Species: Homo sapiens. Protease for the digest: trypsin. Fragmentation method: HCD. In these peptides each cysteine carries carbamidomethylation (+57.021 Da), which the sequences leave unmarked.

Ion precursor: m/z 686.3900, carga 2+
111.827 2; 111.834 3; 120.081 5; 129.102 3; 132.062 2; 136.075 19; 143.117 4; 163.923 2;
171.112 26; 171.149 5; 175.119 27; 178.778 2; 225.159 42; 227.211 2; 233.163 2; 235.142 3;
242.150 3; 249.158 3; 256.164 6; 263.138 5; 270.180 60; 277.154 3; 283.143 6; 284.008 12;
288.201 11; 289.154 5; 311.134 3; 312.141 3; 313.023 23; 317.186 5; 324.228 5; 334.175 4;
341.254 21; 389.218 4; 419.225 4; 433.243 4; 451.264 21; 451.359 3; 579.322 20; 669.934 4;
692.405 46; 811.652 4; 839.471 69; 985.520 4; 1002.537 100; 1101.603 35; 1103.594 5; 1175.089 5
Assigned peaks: 175.12: y1+, 288.20: y2+, 451.26: y3+, 579.32: y4+, 692.41: y5+, 839.47: y6+, 1002.54: y7+, 1101.60: y8+, 171.11: b2+, 270.18: b3+, 143.12: a2+, 235.14: int. VY-CO, 242.15: int. LQ, 249.16: int. YI-CO, 256.16: int. GVV, 263.14: int. VY, 277.15: int. YI, 389.22: int. FLQ, 419.23: int. GVVY, 120.08: immonium F, 136.08: immonium Y
Plausible peptides:
1) LGVVYFLQYIR via the M+1 peak	90%
Modifications: none
Chemical formula: C68H103N15O15
Theoretical neutral mass: 1369.7758 Da
Cleavages seen: 9 of 10
From protein: Protein sel-1 homolog 1 (SEL1L, Q9UBV2)
Position in protein: 712-722